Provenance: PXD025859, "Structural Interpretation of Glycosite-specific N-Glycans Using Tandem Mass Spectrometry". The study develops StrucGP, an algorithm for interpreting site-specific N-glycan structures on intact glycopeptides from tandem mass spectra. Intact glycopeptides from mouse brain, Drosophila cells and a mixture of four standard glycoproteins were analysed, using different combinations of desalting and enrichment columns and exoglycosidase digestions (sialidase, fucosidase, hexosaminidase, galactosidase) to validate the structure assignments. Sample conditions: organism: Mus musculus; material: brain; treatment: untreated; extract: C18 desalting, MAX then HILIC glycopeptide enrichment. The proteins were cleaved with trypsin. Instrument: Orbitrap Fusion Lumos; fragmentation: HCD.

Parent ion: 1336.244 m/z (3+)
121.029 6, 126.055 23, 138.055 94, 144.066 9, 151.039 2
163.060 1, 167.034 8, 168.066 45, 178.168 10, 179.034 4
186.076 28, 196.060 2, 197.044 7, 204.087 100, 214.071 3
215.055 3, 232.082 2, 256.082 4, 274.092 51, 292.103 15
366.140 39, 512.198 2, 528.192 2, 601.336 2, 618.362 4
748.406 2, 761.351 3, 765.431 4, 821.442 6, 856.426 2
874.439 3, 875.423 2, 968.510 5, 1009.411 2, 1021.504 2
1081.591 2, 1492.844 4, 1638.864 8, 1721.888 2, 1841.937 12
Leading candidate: MTQESALIFPFLNK, glycosylated (about 2368 Da of glycan, composition uncertain)
Match probability: 0.90
Fragment matches:
  138.055 ox HexNAc fragment
  144.066 ox HexNAc fragment
  168.066 ox HexNAc-2H2O
  186.076 ox HexNAc-H2O
  204.087 ox HexNAc
  274.092 ox NeuAc-H2O
  292.103 ox NeuAc
  366.140 ox HexHexNAc
  512.198 ox HexHexNAcFuc
  528.192 ox Hex2HexNAc
  601.336 y5-NH3
  618.362 y5
  748.406 y6-NH3
  761.351 b7
  765.431 y6
  856.426 b8-H2O
  874.439 b8
  1021.504 b9
  1638.864 Y0
  1841.937 Y1